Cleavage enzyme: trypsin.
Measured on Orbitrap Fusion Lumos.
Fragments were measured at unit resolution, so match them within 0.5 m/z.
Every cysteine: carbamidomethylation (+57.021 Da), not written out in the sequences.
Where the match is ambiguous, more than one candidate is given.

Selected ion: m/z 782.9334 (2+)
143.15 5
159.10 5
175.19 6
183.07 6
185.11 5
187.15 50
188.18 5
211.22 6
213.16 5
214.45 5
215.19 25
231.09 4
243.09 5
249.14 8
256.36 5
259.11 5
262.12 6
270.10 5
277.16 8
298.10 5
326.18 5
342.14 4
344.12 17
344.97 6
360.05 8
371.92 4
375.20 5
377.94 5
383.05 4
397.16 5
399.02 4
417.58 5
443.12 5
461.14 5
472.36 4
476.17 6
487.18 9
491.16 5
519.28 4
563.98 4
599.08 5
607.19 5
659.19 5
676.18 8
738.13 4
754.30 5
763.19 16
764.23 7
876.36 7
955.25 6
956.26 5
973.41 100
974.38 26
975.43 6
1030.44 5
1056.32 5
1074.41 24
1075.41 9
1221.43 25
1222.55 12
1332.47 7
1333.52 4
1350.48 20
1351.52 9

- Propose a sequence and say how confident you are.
  TIEFTPISSLTLSR
ID confidence: 0.99
Other candidates: n/a

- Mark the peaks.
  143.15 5 ?
159.10 5 ?
175.19 6 ?
183.07 6 ?
185.11 5 ?
187.15 50 a2
188.18 5 ?
211.22 6 ?
213.16 5 ?
214.45 5 ?
215.19 25 b2
231.09 4 ?
243.09 5 ?
249.14 8 ?
256.36 5 ?
259.11 5 ?
262.12 6 y2
270.10 5 ?
277.16 8 ?
298.10 5 ?
326.18 5 b3-H2O
342.14 4 ?
344.12 17 b3
344.97 6 ?
360.05 8 ?
371.92 4 ?
375.20 5 y3
377.94 5 ?
383.05 4 ?
397.16 5 ?
399.02 4 ?
417.58 5 ?
443.12 5 ?
461.14 5 ?
472.36 4 ?
476.17 6 y4
487.18 9 y9 2+
491.16 5 b4
519.28 4 ?
563.98 4 ?
599.08 5 ?
607.19 5 ?
659.19 5 y6-NH3
676.18 8 y6
738.13 4 ?
754.30 5 ?
763.19 16 y7
764.23 7 y7 isotope
876.36 7 y8
955.25 6 ?
956.26 5 ?
973.41 100 y9
974.38 26 y9 isotope
975.43 6 ?
1030.44 5 ?
1056.32 5 y10-H2O
1074.41 24 y10
1075.41 9 y10 isotope
1221.43 25 y11
1222.55 12 y11 isotope
1332.47 7 y12-H2O
1333.52 4 ?
1350.48 20 y12
1351.52 9 y12 isotope